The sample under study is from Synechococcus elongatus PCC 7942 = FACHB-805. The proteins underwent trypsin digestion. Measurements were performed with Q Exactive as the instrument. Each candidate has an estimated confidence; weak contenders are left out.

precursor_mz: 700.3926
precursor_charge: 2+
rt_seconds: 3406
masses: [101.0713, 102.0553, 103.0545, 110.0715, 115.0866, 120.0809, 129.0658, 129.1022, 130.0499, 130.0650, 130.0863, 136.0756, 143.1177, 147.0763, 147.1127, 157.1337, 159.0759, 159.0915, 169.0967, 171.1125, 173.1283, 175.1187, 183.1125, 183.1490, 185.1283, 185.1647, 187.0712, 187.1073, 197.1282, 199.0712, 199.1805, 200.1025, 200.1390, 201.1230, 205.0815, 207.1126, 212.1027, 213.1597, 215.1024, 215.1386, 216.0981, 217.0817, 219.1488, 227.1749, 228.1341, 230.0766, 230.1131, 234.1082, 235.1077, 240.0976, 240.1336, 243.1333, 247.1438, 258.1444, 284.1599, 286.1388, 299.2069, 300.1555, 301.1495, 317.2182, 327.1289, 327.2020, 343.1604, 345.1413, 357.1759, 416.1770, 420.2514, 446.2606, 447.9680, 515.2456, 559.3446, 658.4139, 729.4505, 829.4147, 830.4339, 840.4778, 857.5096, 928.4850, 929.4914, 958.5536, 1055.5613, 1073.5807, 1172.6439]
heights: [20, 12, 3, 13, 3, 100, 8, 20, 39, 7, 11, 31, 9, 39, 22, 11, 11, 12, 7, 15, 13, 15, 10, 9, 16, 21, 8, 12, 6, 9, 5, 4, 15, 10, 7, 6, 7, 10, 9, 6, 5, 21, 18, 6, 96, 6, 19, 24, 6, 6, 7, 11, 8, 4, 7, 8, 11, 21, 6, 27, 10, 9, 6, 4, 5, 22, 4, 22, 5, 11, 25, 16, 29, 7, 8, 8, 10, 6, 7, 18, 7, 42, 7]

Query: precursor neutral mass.
1398.771 Da. Working: subtract the proton mass 1.00728 from the m/z, then multiply by 2.

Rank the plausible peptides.
GGLVDTQAVIEGLK
Chance of being right: 0.99
Alternative assignments: n/a

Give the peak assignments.
101.07 [imm Q], 102.06 [imm E], 129.10 [y1-H2O], 130.09 [y1-NH3], 147.11 [y1], 200.14 [a3], 228.13 [b3], 299.21 [y3-H2O], 300.16 [IEG internal], 301.15 [TQA internal], 317.22 [y3], 327.13 [DTQ-H2O internal], 327.20 [b4], 345.14 [DTQ internal], 416.18 [DTQA internal], 420.25 [y8-H2O²⁺], 446.26 [y4], 559.34 [y5], 658.41 [y6], 729.45 [y7], 840.48 [y8-NH3], 857.51 [y8], 958.55 [y9], 1073.58 [y10], 1172.64 [y11]

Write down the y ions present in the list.
y1, y3, y4, y5, y6, y7, y8, y9, y10 and y11.